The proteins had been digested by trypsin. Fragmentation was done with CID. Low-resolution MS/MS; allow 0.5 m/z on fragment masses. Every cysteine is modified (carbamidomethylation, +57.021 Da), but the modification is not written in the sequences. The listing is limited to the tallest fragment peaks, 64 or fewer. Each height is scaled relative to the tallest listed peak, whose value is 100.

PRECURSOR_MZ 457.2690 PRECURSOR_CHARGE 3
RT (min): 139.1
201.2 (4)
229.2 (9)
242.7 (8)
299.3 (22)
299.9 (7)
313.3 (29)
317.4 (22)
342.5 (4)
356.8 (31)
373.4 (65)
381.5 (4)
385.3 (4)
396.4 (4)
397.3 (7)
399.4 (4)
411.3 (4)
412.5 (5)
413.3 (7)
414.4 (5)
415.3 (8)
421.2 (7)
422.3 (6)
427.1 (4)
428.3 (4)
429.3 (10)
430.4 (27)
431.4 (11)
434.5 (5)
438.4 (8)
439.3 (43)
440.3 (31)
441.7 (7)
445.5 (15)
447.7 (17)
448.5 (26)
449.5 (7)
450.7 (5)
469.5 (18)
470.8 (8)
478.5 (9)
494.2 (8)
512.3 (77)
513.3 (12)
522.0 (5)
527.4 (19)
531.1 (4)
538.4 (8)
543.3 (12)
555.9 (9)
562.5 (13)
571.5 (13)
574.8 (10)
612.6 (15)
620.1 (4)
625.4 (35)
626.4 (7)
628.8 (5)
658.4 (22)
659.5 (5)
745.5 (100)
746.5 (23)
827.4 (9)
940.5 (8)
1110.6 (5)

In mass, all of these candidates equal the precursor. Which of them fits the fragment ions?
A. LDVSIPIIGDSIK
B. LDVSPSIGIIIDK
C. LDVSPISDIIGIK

Answer: C (LDVSPISDIIGIK). Matches (b and y ions) = 10 for A, 9 for B and 18 for C.

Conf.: confident, 99%
Labelled peaks:
- y7+, 745.5
- b5+, 512.3
- y7++, 373.4
- b6+, 625.4
- b7++, 356.8
- b6++, 313.3
- y4+, 430.4
- y7+ isotope, 746.5
- y3-H2O+, 299.3
- y3+, 317.4
- y6+, 658.4
- b10++, 527.4
- y9-H2O++, 469.5
- b12++, 612.6
- y11-H2O++, 562.5
- y11++, 571.5
- y5+, 543.3
- b5+ isotope, 513.3
- b2+, 229.2
- b8+, 827.4
- y9++, 478.5
- b11++, 555.9
- b9+, 940.5
- b4+, 415.3
- b9++, 470.8
- b4-H2O+, 397.3
- y4-NH3+, 413.3
- b6+ isotope, 626.4
- y6+ isotope, 659.5
- y10++, 522.0
- y12++, 628.8
- b11+, 1110.6
- a2+, 201.2